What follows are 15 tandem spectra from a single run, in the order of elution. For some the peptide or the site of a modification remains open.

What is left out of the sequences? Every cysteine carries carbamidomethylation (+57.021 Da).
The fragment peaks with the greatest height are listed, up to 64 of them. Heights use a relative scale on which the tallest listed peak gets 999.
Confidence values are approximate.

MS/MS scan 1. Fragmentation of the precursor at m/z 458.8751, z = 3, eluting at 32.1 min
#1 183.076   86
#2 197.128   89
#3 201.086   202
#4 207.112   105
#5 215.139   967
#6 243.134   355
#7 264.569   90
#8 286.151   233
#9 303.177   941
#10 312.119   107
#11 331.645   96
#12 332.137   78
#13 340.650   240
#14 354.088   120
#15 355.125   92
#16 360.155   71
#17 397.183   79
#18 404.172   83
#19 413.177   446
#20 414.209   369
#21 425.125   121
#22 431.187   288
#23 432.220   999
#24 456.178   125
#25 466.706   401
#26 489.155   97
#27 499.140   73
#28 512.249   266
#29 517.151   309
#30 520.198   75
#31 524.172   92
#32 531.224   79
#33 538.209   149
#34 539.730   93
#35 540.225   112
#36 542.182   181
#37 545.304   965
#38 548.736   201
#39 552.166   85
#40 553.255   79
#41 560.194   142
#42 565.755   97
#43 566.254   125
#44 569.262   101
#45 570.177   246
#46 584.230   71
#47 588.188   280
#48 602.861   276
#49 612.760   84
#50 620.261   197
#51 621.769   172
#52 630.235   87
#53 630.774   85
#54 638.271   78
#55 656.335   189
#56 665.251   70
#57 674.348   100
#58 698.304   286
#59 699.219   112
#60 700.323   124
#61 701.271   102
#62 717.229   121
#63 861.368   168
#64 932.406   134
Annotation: 432.220 [y3], 215.139 [a2], 545.304 [y4], 303.177 [y2], 466.706 [y7^2], 414.209 [y3-H2O], 243.134 [b2], 517.151 [internal EAYE(+23.96)], 431.187 [y6^2], 698.304 [y5], 340.650 [y5-H2O^2], 286.151 [y2-NH3], 201.086 [internal EA], 861.368 [y6], 932.406 [y7], 183.076 [internal EA-H2O], 531.224 [y8^2]
Top candidate: LEAEAYELEQR and an aluminium ion in place of three protons (+23.958 Da), position not fixed by the fragments (confidence 90%)

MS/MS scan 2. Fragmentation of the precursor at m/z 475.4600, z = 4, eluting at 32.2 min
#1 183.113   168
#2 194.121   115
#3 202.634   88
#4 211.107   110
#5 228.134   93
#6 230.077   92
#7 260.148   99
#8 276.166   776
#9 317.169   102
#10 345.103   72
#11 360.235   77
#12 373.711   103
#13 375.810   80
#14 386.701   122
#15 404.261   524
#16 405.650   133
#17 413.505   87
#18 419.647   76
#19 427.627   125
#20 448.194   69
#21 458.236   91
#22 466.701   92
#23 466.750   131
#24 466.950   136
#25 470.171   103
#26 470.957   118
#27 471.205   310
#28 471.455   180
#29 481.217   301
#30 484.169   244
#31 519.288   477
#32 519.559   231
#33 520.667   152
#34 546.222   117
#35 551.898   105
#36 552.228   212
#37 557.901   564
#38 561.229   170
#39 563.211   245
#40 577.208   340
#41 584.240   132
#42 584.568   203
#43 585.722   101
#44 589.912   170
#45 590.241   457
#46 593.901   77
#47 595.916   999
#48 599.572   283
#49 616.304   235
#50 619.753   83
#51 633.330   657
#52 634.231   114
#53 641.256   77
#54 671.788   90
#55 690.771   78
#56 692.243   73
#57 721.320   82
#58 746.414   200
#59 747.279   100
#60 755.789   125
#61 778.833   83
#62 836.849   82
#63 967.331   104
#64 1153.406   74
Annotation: 595.916 [y14^3], 276.166 [y2], 633.330 [y5], 557.901 [y13^3], 404.261 [y3], 519.288 [y4], 471.205 [prec-NH3^4], 481.217 [y11^3], 616.304 [y5-NH3], 519.559 [y12^3], 746.414 [y6], 471.455 [prec-NH3^4+i], 466.750 [y7^2], 470.957 [prec-H2O^4], 194.121 [y3-NH3^2], 211.107 [b2-NH3], 967.331 [b8], 373.711 [y6^2], 317.169 [y5^2], 260.148 [y4^2], 228.134 [b2], 230.077 [internal ND], 458.236 [y7-NH3^2], 671.788 [y10^2], 202.634 [y3^2], 778.833 [y12^2], 721.320 [y11^2], 1153.406 [b9], 345.103 [internal NDD], 448.194 [y10^3]
Top candidate: LNDDVNEEWINDKTR with a calcium ion in place of two protons (+37.947 Da) (unlocalised) (confidence 90%)

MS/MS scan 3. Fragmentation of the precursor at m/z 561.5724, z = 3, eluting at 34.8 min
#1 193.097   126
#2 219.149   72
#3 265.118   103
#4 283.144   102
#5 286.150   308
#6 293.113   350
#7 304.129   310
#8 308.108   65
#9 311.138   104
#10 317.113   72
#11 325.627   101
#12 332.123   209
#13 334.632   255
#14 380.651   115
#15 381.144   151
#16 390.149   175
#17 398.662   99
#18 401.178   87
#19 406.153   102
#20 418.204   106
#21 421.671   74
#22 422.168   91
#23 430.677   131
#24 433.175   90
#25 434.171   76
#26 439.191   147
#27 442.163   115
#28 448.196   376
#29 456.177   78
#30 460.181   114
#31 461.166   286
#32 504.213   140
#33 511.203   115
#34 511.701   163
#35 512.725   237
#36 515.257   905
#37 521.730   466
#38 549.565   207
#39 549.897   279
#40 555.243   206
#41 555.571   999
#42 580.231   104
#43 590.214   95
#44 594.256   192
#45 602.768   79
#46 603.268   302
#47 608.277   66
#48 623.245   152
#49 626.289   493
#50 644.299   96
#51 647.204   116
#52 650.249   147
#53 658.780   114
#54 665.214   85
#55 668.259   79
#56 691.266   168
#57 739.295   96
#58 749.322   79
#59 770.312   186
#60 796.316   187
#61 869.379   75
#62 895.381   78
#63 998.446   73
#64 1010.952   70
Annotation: 555.571 [prec-H2O^3], 515.257 [y4], 521.730 [y8^2], 448.196 [y7^2], 293.113 [internal YE], 286.150 [y2-H2O], 603.268 [y9^2], 461.166 [b4-NH3], 334.632 [y5^2], 512.725 [y8-H2O^2], 332.123 [b3-NH3], 594.256 [y9-H2O^2], 796.316 [y6], 770.312 [b6-H2O], 390.149 [y6-NH3^2], 623.245 [b5-H2O], 650.249 [y5-H2O], 439.191 [y7-H2O^2], 658.780 [y10-H2O^2], 460.181 [b4-H2O], 418.204 [y3], 311.138 [internal YF], 265.118 [internal YE-CO], 283.144 [internal YF-CO], 325.627 [y5-H2O^2], 398.662 [y6^2], 401.178 [y3-NH3], 749.322 [y11^2], 668.259 [y5], 895.381 [y7], 456.177 [internal YEY], 869.379 [b7-H2O]
Top candidate: QGYEYFVQEPNER + an aluminium ion in place of three protons (+23.958 Da) (site open) (confidence 90%)

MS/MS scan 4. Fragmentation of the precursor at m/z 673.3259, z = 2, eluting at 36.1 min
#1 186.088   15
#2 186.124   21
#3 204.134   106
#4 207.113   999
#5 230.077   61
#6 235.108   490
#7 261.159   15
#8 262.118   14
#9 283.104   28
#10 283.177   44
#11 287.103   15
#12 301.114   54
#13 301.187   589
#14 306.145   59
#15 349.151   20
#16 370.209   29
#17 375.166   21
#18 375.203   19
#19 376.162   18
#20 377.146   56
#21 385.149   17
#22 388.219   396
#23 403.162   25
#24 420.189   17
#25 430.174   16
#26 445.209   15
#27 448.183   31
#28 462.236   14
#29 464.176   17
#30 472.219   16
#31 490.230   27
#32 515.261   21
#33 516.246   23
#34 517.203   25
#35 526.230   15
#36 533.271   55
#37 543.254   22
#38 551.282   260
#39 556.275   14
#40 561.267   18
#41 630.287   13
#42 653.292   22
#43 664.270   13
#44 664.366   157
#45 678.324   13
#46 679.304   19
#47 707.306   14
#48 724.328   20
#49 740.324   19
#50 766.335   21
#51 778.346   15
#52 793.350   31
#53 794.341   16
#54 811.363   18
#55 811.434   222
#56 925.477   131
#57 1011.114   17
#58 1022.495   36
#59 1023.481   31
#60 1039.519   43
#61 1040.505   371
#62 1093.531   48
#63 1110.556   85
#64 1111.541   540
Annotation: 207.113 [a2], 301.187 [y3], 1111.541 [y10], 235.108 [b2], 388.219 [y4], 1040.505 [y9], 551.282 [y5], 811.434 [y7], 664.366 [y6], 925.477 [y8], 204.134 [y2], 230.077 [internal N(+0.98)N], 306.145 [b3], 377.146 [internal N(+0.98)NF], 533.271 [y5-H2O], 301.114 [internal AN(+0.98)N], 1093.531 [y10-H2O], 283.177 [y3-H2O], 1022.495 [y9-H2O], 448.183 [internal AN(+0.98)NF], 1023.481 [y9-NH3], 370.209 [y4-H2O], 490.230 [internal N(+0.98)NFL], 403.162 [b4-H2O], 517.203 [b5-H2O], 186.124 [y2-H2O], 375.203 [internal NFL], 464.176 [internal YAN(+0.98)N], 261.159 [internal FL], 778.346 [b7-NH3], 556.275 [y10^2], 262.118 [internal NF], 664.270 [b6-H2O]
Top candidate: AYAN(+0.98)NFLYSPGK (confidence 95%)

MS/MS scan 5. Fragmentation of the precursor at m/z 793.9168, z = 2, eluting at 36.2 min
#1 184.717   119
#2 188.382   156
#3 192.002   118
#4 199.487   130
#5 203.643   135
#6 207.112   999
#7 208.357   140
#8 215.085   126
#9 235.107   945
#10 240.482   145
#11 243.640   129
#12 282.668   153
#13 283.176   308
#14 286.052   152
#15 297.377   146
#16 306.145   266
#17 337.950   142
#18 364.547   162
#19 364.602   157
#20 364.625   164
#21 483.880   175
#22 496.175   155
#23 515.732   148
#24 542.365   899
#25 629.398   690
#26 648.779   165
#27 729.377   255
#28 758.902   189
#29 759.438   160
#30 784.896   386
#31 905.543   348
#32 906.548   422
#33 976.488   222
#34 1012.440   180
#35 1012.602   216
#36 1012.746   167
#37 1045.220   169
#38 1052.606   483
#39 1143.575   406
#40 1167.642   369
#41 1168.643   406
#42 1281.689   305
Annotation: 207.112 [a2], 235.107 [b2], 542.365 [y5], 629.398 [y6], 1052.606 [y9], 1168.643 [y10+i], 1167.642 [y10], 905.543 [y8], 283.176 [internal PGK], 1281.689 [y11], 306.145 [b3]
Top candidate: AYANN(+0.98)FLYSPGKLK (confidence 60%)

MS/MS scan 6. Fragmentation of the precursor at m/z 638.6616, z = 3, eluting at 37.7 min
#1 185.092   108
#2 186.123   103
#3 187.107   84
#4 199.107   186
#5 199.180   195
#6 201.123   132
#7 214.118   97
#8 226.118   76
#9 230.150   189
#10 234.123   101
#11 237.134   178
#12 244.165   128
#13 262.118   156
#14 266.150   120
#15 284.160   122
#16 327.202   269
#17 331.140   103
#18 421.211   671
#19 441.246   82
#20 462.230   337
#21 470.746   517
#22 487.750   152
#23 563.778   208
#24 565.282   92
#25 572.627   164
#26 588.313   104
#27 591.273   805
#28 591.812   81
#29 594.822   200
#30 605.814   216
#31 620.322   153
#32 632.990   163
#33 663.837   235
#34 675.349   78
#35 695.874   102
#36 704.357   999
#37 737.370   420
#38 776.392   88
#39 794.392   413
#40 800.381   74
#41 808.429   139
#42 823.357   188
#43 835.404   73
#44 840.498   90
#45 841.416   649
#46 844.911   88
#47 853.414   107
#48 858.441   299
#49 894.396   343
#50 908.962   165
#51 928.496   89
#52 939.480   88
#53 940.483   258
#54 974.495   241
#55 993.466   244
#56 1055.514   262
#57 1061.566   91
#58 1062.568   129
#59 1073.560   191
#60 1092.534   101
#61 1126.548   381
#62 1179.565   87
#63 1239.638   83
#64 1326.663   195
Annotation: 704.357 [y6], 591.273 [y5], 421.211 [y7^2], 841.416 [y7], 470.746 [y8^2], 737.370 [y13^2], 794.392 [y14^2], 1126.548 [y10], 462.230 [y4], 858.441 [y15^2], 327.202 [b3], 1055.514 [y9], 940.483 [y8], 974.495 [b9], 663.837 [y12^2], 605.814 [b11^2], 563.778 [y10^2], 1326.663 [y12], 1073.560 [b10], 230.150 [internal TK], 199.107 [b2], 237.134 [internal VH], 908.962 [y16^2], 572.627 [y15^3], 632.990 [prec-NH3^3], 262.118 [internal NF], 620.322 [y11^2], 487.750 [b9^2], 201.123 [internal SL], 588.313 [b5], 234.123 [internal NF-CO], 1239.638 [y11], 441.246 [b4], 675.349 [b6]
Top candidate: PTKNFSLADVHIEGTER (confidence 99%)

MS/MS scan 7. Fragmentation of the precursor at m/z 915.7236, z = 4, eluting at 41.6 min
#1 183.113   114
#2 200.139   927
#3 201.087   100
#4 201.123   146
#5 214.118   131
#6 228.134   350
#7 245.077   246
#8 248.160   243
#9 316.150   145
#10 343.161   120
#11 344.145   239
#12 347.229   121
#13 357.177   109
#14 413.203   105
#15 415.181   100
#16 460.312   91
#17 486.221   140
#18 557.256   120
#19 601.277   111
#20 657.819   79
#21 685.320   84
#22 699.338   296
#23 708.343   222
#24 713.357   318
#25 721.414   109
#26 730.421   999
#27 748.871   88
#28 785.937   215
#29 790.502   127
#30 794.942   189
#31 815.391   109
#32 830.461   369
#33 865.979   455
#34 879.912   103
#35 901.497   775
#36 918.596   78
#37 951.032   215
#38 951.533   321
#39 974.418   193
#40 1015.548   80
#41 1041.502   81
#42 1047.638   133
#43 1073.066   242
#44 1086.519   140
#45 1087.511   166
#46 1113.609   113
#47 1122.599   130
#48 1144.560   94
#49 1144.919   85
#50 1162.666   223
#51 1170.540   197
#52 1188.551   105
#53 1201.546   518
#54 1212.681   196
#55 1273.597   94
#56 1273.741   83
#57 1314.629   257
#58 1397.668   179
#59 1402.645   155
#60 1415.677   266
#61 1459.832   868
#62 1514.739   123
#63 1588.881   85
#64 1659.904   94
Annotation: 730.421 [y13^2], 200.139 [a2], 1459.832 [y13], 901.497 [y17^2], 1201.546 [b10], 865.979 [y16^2], 830.461 [y15^2], 228.134 [b2], 951.533 [y18^2+i], 713.357 [b6], 699.338 [b12-H2O^2], 1415.677 [b12], 1314.629 [b11], 245.077 [internal ED], 248.160 [y2], 1073.066 [y20^2], 344.145 [internal VDE], 1162.666 [y10], 708.343 [b12^2], 951.032 [y18^2], 785.937 [y14-H2O^2], 794.942 [y14^2], 1397.668 [b12-H2O], 201.123 [internal TV], 316.150 [internal TVD], 1086.519 [b9], 486.221 [b4], 1047.638 [y9], 214.118 [internal AAA], 1122.599 [y21^2], 790.502 [y7], 1514.739 [b13], 347.229 [y3], 343.161 [internal AAAE], 557.256 [b5], 183.113 [internal TV-H2O], 601.277 [b10^2], 721.414 [y13-H2O^2], 357.177 [b3], 815.391 [b14^2], 413.203 [internal PSID], 879.912 [b15^2], 415.181 [internal DEVA], 201.087 [internal EA], 1659.904 [y15], 460.312 [y4], 748.871 [b13-H2O^2], 1588.881 [y14], 1015.548 [y19^2], 657.819 [b11^2], 918.596 [y8]
Top candidate: NIEEARPFEDLTVDEVAAAEPSIDEKTTKLVTK with an M+1 precursor (confidence 99%)

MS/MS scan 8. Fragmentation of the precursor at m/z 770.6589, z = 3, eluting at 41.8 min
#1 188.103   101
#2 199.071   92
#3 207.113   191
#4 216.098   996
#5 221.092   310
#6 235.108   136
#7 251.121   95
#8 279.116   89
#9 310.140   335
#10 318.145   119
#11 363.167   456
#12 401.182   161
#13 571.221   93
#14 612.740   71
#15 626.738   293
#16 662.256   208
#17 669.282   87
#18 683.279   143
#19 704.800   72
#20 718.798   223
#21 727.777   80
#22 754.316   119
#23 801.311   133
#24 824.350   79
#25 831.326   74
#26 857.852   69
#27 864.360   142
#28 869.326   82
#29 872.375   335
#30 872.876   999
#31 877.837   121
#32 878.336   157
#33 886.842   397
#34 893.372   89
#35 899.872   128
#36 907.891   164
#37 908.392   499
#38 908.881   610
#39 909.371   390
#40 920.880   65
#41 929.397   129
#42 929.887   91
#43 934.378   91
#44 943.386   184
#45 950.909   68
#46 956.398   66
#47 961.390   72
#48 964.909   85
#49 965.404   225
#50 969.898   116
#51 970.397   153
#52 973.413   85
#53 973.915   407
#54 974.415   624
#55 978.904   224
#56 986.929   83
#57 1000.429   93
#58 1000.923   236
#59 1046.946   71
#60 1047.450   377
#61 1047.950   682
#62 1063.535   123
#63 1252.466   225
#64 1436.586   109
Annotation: 216.098 [b2], 1047.950 [y19^2], 974.415 [y18^2], 908.881 [y17^2], 363.167 [b3], 310.140 [y3], 1000.923 [b18^2], 965.404 [b17^2], 864.360 [y16-H2O^2], 899.872 [y17-H2O^2], 1063.535 [y10], 188.103 [a2], 199.071 [b2-NH3], 956.398 [b17-H2O^2]
Top candidate: TNFMAPGMEEDRPMGQIAYGA, carrying an aluminium ion in place of three protons (+23.958 Da) at an undetermined site (confidence 40%)

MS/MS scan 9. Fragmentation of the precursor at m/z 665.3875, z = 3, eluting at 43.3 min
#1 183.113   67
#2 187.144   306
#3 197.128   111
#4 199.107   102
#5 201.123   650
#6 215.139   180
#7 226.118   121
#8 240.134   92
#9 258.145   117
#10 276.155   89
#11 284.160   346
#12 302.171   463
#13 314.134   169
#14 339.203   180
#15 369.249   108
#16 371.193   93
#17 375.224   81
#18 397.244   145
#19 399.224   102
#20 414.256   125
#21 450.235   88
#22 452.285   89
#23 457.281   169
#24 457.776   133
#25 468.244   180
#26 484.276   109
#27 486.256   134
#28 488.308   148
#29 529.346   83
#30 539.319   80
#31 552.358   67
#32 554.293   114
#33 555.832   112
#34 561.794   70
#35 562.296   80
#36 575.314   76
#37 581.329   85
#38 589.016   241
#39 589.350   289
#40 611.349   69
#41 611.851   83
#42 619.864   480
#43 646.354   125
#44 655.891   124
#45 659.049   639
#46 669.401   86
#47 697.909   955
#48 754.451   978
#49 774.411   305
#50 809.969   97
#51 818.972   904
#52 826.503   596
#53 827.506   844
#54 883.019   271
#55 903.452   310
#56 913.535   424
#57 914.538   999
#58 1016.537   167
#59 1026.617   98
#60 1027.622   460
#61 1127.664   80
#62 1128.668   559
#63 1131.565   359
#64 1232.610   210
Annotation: 754.451 [y13^2], 697.909 [y12^2], 818.972 [y14^2], 201.123 [a2], 659.049 [prec-H2O^3], 619.864 [y10^2], 589.350 [y15^3+i], 883.019 [y15^2], 589.016 [y15^3], 468.244 [b4-H2O], 339.203 [b3-H2O], 457.281 [y7^2], 486.256 [b4], 399.224 [internal EIGV], 809.969 [y14-H2O^2], 669.401 [y11^2], 581.329 [b5-H2O], 529.346 [y4], 611.851 [y10-NH3^2+i], 611.349 [y10-NH3^2]
Top candidate: EVKEIGVPVELRDILQR with an M+1 precursor (confidence 99%)

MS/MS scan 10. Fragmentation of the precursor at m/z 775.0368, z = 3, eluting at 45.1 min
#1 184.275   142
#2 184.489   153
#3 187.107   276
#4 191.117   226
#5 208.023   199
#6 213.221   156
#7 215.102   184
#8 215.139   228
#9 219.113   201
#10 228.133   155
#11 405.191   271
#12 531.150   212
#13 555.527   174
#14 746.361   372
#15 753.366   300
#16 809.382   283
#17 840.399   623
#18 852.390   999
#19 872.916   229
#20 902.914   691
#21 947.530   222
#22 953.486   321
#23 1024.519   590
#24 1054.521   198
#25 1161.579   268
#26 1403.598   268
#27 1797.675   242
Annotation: 852.390 [y15^2], 902.914 [y16^2], 840.399 [y7], 1024.519 [y9], 953.486 [y8], 753.366 [y6], 405.191 [b3], 1161.579 [y10], 215.139 [internal LT], 191.117 [a2], 219.113 [b2]
Top candidate: FAWLTPDNDTHALSYSAAWR with an M+1 precursor (confidence 99%)

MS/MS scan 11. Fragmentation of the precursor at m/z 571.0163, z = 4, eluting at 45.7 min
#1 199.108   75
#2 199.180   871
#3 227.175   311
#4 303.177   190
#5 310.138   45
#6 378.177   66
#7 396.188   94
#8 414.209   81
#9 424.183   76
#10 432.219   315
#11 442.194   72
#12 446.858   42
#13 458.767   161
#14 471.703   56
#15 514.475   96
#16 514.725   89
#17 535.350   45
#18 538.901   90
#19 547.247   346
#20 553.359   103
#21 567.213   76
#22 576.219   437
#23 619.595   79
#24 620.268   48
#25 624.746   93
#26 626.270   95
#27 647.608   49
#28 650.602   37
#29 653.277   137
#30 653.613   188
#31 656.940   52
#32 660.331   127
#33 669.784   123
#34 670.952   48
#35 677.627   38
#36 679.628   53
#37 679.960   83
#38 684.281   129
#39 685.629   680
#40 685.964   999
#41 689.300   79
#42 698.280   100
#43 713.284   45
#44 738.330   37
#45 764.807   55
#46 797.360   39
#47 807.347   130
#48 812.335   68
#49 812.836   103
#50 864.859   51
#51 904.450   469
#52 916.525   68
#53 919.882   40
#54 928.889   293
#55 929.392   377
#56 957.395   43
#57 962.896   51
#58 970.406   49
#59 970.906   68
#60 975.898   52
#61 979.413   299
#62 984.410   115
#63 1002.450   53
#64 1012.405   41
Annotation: 199.180 [a2], 904.450 [y8], 929.392 [y17^2+i], 547.247 [y5], 432.219 [y4], 227.175 [b2], 979.413 [y18^2], 928.889 [y17^2], 303.177 [y3], 807.347 [y14^2], 660.331 [y6], 669.784 [y12^2], 514.475 [y19^4], 626.270 [y11^2], 514.725 [y19^4+i], 414.209 [y4-H2O], 199.108 [internal PT], 442.194 [internal PTGAD], 970.906 [y18-NH3^2], 864.859 [y15^2], 970.406 [y18-H2O^2], 919.882 [y17-H2O^2]
Top candidate: LIPTGADFQSPPDPFIDEGAR with a calcium ion in place of two protons (+37.947 Da); the site is not settled (confidence 90%)

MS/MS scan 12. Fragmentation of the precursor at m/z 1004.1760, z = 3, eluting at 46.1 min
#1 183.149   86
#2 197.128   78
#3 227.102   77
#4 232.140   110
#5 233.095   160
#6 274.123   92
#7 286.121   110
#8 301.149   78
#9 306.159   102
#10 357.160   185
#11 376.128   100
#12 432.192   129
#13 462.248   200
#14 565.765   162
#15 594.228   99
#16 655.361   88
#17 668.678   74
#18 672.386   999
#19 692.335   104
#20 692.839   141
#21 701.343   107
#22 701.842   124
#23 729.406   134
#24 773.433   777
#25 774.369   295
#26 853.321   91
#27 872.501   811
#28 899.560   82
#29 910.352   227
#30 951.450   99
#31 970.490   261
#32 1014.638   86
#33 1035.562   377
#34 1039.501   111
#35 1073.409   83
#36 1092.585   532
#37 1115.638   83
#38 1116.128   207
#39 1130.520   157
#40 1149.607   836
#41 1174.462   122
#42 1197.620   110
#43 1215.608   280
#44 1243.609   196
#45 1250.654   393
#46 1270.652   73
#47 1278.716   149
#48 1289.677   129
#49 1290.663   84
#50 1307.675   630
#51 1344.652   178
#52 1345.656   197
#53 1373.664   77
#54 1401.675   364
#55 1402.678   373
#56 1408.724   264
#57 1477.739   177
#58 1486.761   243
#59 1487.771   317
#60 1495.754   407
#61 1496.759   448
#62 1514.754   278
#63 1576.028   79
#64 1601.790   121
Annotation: 672.386 [y6], 1149.607 [y11], 872.501 [y8], 773.433 [y7], 1307.675 [y13], 1092.585 [y10], 1496.759 [b13-H2O], 1495.754 [y15], 1250.654 [y12], 1035.562 [y9], 1402.678 [b12+i], 1401.675 [b12], 1487.771 [a13+i], 774.369 [b6], 1215.608 [a10], 1514.754 [b13], 1408.724 [y14], 970.490 [b8], 1486.761 [a13], 462.248 [y4], 1345.656 [b11+i], 1243.609 [b10], 357.160 [internal PVC], 1344.652 [b11], 1477.739 [y15-H2O], 565.765 [b9^2], 233.095 [b2], 1130.520 [b9], 692.839 [b12-H2O^2+i], 432.192 [b4], 701.842 [b12^2+i], 1601.790 [b14], 286.121 [b3-H2O], 701.343 [b12^2], 692.335 [b12-H2O^2], 306.159 [y2], 274.123 [internal CI], 655.361 [y6-NH3], 301.149 [internal TAQ], 197.128 [internal PV]
Top candidate: MTAQWRPVCITGISTGTGGYVTPIGVMR with an M+1 precursor (confidence 99%)

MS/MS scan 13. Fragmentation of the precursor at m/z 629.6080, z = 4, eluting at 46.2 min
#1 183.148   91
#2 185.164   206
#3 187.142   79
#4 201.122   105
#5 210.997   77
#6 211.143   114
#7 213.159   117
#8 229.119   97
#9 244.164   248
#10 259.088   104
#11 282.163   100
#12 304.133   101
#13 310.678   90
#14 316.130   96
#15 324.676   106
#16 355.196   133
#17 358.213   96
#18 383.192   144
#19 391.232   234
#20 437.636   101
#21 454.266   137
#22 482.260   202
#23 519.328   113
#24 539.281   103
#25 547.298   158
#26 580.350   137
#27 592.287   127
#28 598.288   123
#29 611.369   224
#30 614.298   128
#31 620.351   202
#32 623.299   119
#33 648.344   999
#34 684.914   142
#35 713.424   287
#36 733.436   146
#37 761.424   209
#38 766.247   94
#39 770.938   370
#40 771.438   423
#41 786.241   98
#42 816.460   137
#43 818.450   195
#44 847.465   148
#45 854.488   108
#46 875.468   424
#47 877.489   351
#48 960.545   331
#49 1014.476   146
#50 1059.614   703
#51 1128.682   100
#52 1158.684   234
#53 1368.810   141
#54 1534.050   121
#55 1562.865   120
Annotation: 648.344 [b5], 1059.614 [y9], 875.468 [b8], 771.438 [y14^2+i], 770.938 [y14^2], 877.489 [y17^2], 960.545 [y8], 713.424 [y13^2], 244.164 [y2], 391.232 [y3], 1158.684 [y10], 761.424 [b6], 185.164 [internal LV-CO], 620.351 [a5], 818.450 [b7], 547.298 [b4], 847.465 [y7], 733.436 [a6], 383.192 [internal N(+0.98)GPL], 684.914 [y12^2], 1368.810 [y12], 213.159 [internal LV], 211.143 [internal PL], 519.328 [y4], 324.676 [b5^2], 201.122 [internal LD-CO], 229.119 [internal LD], 358.213 [y6-NH3^2], 183.148 [internal PL-CO]
Top candidate: IRYNTIGGVN(+0.98)GPLVVLDNVKFPK with an M+1 precursor (confidence 90%)

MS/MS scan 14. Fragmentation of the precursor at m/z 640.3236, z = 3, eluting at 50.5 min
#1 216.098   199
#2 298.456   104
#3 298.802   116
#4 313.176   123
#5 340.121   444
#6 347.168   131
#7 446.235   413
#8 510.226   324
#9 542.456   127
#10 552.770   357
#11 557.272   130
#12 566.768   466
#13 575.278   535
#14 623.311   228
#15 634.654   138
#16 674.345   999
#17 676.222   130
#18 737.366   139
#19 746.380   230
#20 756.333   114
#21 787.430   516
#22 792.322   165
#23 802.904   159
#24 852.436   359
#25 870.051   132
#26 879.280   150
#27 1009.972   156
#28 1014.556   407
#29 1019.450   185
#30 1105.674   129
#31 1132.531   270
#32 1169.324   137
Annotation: 674.345 [y6], 575.278 [y5], 787.430 [y7], 446.235 [y4], 1014.556 [y10], 852.436 [y16^2], 1132.531 [b11], 216.098 [b2], 1019.450 [b10], 792.322 [b7], 802.904 [y15^2], 737.366 [y14-NH3^2], 347.168 [y3], 557.272 [y5-H2O]
Top candidate: NTVNPDIIGGLIVEVGDR with a calcium ion in place of two protons (+37.947 Da) (unlocalised) (confidence 90%)

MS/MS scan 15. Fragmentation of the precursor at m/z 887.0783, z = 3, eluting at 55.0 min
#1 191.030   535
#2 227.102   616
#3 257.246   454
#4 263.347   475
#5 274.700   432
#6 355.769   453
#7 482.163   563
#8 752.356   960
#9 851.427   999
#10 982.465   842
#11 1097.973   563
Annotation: 851.427 [y8], 752.356 [y7], 982.465 [y9], 227.102 [internal PE]
Top candidate: AILN(+0.98)GEGDDLPEAAFYMVGDFQSAK (confidence 60%)

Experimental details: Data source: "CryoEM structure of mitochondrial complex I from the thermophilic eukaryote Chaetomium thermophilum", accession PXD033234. Organism: Thermochaetoides thermophila. Purified complex I reduced with TCEP, alkylated with IAA, digested on S-Trap, C18 desalted; nanoLC on 50 cm C18 column, 45 min gradient, Orbitrap Fusion Lumos data-dependent HCD. Conditions of this sample: material: purified mitochondrial complex I. Digestion: trypsin. Spectra from Orbitrap Fusion Lumos, fragmentation method HCD.